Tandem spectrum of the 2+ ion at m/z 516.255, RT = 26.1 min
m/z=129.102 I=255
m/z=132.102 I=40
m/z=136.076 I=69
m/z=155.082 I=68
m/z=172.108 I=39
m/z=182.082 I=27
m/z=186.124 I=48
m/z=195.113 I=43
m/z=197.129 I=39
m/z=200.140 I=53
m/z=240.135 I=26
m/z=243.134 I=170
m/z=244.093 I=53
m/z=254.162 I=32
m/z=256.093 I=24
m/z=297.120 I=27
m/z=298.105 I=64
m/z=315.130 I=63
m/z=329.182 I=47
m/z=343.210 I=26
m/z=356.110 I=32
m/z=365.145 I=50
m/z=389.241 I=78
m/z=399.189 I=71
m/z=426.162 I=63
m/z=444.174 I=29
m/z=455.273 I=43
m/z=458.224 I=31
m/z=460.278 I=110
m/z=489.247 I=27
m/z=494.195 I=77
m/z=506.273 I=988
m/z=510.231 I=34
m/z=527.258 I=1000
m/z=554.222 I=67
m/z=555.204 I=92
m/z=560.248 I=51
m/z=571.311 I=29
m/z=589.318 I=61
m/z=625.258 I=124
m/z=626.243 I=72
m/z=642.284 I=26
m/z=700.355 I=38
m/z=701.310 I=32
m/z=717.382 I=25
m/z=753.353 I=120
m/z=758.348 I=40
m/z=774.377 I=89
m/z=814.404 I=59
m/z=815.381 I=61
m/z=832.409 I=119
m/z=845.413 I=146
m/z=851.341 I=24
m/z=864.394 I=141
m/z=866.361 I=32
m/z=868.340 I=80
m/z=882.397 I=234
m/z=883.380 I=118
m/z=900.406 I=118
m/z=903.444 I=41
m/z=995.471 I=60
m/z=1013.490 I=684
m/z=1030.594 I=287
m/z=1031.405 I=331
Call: QADQEAKEL [99%]
Chemical formula: C42H70N12O18
Explained intensity: 30%
Cleavages seen: 7 of 8
Protein match: Ubiquitin-conjugating enzyme E2 J1 (UBE2J1, Q9Y385)
Protein positions: 171-179
Neutral mass: 1030.495 Da
Interpreted peaks:
m/z=129.102 I=255 id=?
m/z=132.102 I=40 id=y_1
m/z=136.076 I=69 id=?
m/z=155.082 I=68 id=?
m/z=172.108 I=39 id=a_2
m/z=182.082 I=27 id=?
m/z=186.124 I=48 id=?
m/z=195.113 I=43 id=?
m/z=197.129 I=39 id=?
m/z=200.140 I=53 id=?
m/z=240.135 I=26 id=?
m/z=243.134 I=170 id=y_2-H2O
m/z=244.093 I=53 id=?
m/z=254.162 I=32 id=?
m/z=256.093 I=24 id=?
m/z=297.120 I=27 id=b_3-H2O
m/z=298.105 I=64 id=b_3-NH3
m/z=315.130 I=63 id=b_3
m/z=329.182 I=47 id=int(EAK)
m/z=343.210 I=26 id=?
m/z=356.110 I=32 id=?
m/z=365.145 I=50 id=?
m/z=389.241 I=78 id=y_3
m/z=399.189 I=71 id=?
m/z=426.162 I=63 id=b_4-NH3
m/z=444.174 I=29 id=int(ADQE)
m/z=455.273 I=43 id=?
m/z=458.224 I=31 id=int(EAKE)
m/z=460.278 I=110 id=y_4
m/z=489.247 I=27 id=?
m/z=494.195 I=77 id=?
m/z=506.273 I=988 id=?
m/z=510.231 I=34 id=?
m/z=527.258 I=1000 id=?
m/z=554.222 I=67 id=b_5-H2O
m/z=555.204 I=92 id=b_5-NH3
m/z=560.248 I=51 id=?
m/z=571.311 I=29 id=y_5-H2O
m/z=589.318 I=61 id=y_5
m/z=625.258 I=124 id=b_6-H2O
m/z=626.243 I=72 id=b_6-NH3
m/z=642.284 I=26 id=?
m/z=700.355 I=38 id=y_6-NH3
m/z=701.310 I=32 id=?
m/z=717.382 I=25 id=y_6
m/z=753.353 I=120 id=b_7-H2O
m/z=758.348 I=40 id=?
m/z=774.377 I=89 id=?
m/z=814.404 I=59 id=y_7-H2O
m/z=815.381 I=61 id=y_7-NH3
m/z=832.409 I=119 id=y_7
m/z=845.413 I=146 id=?
m/z=851.341 I=24 id=?
m/z=864.394 I=141 id=?
m/z=866.361 I=32 id=?
m/z=868.340 I=80 id=?
m/z=882.397 I=234 id=b_8-H2O
m/z=883.380 I=118 id=b_8-NH3
m/z=900.406 I=118 id=b_8
m/z=903.444 I=41 id=y_8
m/z=995.471 I=60 id=?
m/z=1013.490 I=684 id=?
m/z=1030.594 I=287 id=?
m/z=1031.405 I=331 id=?

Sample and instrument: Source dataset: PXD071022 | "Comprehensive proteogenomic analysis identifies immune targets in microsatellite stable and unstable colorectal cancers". Taxonomy: Homo sapiens. The sample: material: primary tumor tissue (colon); clinical group: colorectal adenocarcinoma; extract: HLA class I peptides (W6/32 immunoprecipitation). These are peptides measured without any protease digest. The measurements were made on Orbitrap Ascend.